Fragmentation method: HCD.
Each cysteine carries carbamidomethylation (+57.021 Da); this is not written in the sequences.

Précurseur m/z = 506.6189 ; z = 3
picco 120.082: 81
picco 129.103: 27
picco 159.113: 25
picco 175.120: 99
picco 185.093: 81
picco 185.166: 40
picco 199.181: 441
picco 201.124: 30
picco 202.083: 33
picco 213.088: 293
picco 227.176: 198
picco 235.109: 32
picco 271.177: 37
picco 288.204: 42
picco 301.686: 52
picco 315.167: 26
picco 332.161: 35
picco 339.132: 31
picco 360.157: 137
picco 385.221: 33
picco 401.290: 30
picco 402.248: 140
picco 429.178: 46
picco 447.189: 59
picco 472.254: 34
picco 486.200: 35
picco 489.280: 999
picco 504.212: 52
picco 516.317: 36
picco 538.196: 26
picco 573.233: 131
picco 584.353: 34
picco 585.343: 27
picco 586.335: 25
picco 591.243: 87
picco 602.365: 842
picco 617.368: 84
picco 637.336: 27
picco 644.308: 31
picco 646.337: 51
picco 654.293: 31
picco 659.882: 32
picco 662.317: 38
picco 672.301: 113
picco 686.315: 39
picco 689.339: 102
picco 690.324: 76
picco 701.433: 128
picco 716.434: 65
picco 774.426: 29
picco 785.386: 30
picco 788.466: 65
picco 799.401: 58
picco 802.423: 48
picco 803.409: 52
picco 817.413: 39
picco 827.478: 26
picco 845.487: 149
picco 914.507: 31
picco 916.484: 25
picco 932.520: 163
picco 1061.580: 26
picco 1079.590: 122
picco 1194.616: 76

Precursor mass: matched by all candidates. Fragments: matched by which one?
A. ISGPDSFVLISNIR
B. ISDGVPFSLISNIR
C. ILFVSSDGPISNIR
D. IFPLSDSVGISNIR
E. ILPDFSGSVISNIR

E. In terms of matched b and y ions, the counts are 9 for A, 9 for B, 9 for C, 8 for D and 16 for E.

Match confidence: 99%
Marked peaks:
F immonium 120.082
y1 175.120
internal PD-28 185.093
a2 199.181
internal IS 201.124
internal SN 202.083
internal PD 213.088
b2 227.176
internal FS 235.109
y2-17 271.177
y2 288.204
y5^2 301.686
internal ISN 315.167
internal PDF 360.157
y3-17 385.221
y3 402.248
internal PDFS 447.189
y4-17 472.254
y4 489.280
internal PDFSG 504.212
y5-18 584.353
y5-17 585.343
internal PDFSGS 591.243
y5 602.365
y12-18^2 637.336
y12^2 646.337
y6 701.433
y7 788.466
b8-18 799.401
b8 817.413
y8-18 827.478
y8 845.487
y9-18 914.507
b9 916.484
y9 932.520
y10-18 1061.580
y10 1079.590
y11 1194.616